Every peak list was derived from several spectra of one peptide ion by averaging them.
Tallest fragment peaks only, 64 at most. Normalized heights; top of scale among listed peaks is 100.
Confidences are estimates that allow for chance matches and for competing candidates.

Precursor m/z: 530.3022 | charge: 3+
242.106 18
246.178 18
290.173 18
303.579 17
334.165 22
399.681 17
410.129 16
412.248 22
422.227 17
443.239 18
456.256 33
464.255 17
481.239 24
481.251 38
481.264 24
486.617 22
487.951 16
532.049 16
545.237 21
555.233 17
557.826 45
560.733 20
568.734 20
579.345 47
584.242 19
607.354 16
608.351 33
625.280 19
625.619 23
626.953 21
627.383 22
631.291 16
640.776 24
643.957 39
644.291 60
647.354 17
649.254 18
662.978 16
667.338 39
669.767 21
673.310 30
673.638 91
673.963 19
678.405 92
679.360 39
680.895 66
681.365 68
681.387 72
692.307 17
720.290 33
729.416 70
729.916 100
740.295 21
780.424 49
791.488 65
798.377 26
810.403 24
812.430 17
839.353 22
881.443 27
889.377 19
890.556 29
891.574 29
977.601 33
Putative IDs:
  MPFVHSVLVFVSVK, probability 99%
Molecular formula: C77H121N17O17S; Calculated monoisotopic mass: 1587.8847 Da; Matched intensity: 42%; Cleavages seen: 10 of 13
Explained peaks:
- 246.178: y2
- 579.345: y5
- 290.173: y5^2
- 678.405: y6
- 791.488: y7
- 890.556: y8
- 977.601: y9
- 557.826: y10^2
- 607.354: y11^2
- 680.895: y12^2
- 729.416: y13^2
- 486.617: y13^3
- 798.377: b7
- 334.165: int FVS
- 481.251: int PFVH
- 667.338: int PFVHSV
- 681.387: y12^2+i
- 729.916: y13^2+i
- 891.574: y8+i

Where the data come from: Sample organism: Zea mays. Tandem mass spectra were obtained by CID.